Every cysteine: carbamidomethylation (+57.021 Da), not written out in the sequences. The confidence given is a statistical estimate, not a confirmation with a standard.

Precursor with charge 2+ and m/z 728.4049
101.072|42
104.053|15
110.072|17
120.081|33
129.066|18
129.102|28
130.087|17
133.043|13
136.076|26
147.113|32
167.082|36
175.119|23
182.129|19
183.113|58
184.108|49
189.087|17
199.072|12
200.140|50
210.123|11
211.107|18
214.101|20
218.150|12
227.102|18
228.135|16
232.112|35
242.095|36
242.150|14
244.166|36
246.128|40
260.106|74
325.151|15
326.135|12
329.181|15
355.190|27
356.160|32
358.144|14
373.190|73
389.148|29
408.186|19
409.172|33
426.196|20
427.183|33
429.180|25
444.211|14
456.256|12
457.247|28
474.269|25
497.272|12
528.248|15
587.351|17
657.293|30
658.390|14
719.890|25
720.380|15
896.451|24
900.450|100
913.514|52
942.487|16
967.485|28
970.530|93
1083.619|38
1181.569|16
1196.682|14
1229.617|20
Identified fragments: a1 = 101.07; imm. M = 104.05; y1-H2O = 129.10; y1-NH3 = 130.09; y1 = 147.11; y2-H2O = 200.14; y2 = 218.15; a2 = 232.11; b2-H2O = 242.10; b2 = 260.11; y3-NH3 = 329.18; b3-NH3 = 356.16; b3 = 373.19; y4-H2O = 456.26; y4-NH3 = 457.25; y4 = 474.27; y5 = 587.35; y6 = 658.39; p-NH3^2 = 719.89; y9 = 913.51; y10 = 970.53; y11 = 1083.62
Peptide: QMLLGPSAAIQQAK
Conf.: 99%
Mods: none
Calculated monoisotopic mass: 1454.7915 Da
Explained intensity: 43%
Bonds covered: 9 of 13
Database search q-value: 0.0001
Precursor neutral mass: 1454.795 Da

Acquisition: The digesting enzyme was trypsin. Method used for fragmentation: HCD.